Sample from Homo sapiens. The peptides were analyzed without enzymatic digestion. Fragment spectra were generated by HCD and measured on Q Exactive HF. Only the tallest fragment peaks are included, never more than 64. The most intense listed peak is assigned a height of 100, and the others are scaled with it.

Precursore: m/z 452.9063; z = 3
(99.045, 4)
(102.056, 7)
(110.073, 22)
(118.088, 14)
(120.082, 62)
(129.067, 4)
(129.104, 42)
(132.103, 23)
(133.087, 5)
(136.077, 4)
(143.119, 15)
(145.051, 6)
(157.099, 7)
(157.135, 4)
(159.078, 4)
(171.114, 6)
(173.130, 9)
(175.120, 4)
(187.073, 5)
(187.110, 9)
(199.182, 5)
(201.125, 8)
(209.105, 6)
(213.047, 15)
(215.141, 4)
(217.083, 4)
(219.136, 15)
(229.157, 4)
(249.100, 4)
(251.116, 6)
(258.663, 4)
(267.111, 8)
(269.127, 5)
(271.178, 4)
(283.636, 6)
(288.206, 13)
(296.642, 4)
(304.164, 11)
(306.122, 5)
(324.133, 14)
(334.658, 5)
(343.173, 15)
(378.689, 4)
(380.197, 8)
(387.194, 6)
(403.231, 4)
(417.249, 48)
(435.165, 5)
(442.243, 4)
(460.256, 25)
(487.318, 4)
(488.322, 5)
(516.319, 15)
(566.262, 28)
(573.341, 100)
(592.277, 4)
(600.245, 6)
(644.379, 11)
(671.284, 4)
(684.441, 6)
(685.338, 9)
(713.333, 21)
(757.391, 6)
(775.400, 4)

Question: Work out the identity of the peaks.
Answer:
mz,ion
132.103,y1 +L
288.206,y2 +R
417.249,y3 +E
516.319,y4 +V
258.663,y4^2
573.341,y5 +G
644.379,y6 +A
380.197,b3 +IEH
566.262,b5 +AD
283.636,b5^2
713.333,b6 +F
271.178,y2-17
215.141,a2
685.338,a6
129.067,internal AG
129.104,internal GV-28
157.099,internal GV
159.078,internal AD-28
187.073,internal AD
209.105,internal HA
249.100,internal EH-18
267.111,internal EH
324.133,internal HAD
442.243,internal GVER
102.056,imm(E)
110.073,imm(H)
120.082,imm(F)

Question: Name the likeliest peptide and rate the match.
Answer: IEHADFAGVERL
ID confidence: 99%
Close rivals: -

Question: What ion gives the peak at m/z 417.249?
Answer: mz=417.249; ion=y3; description=the last 3 residues (ERL), charge 1+

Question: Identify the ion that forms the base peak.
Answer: The ion at m/z 573.341 is y5, corresponding to the last 5 residues (GVERL), charge 1+.